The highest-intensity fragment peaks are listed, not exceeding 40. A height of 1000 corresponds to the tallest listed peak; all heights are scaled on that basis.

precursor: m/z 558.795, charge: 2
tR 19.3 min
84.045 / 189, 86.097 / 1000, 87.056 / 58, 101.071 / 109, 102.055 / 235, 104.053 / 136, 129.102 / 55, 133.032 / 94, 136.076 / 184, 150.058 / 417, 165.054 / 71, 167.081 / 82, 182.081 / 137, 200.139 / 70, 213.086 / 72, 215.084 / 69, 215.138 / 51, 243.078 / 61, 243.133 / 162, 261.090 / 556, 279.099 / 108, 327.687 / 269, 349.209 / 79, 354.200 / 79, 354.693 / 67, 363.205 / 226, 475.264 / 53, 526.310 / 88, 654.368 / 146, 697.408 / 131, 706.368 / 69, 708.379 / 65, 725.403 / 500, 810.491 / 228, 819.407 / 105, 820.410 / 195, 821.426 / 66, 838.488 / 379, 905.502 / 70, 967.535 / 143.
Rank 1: RAALNQALEM
Confidence: moderate, 80%
Competing matches: QRLQQALEM [very low, 10%]
Different peptides fit this precursor.
Measured neutral mass: 1115.575 Da
Peak annotations (first sequence):
84.05	Imm-E-H2O
86.10	Imm-L/I
87.06	Imm-N
101.07	Imm-Q
102.06	Imm-E
104.05	Imm-M
150.06	y1
215.14	int LE-CO
243.13	int LE
261.09	y2-H2O
279.10	y2
327.69	b6(2+)
354.20	b7-H2O(2+)
354.69	b7-NH3(2+)
363.21	b7(2+)
475.26	b9-H2O(2+)
526.31	b5
654.37	b6
697.41	a7
708.38	b7-NH3
725.40	b7
810.49	a8
838.49	b8
967.54	b9

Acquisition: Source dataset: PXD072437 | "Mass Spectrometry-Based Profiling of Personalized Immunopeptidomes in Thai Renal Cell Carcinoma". The sample was obtained from Homo sapiens. The analysis was done without digesting the sample with a protease. The mass spectrometer was Q Exactive HF.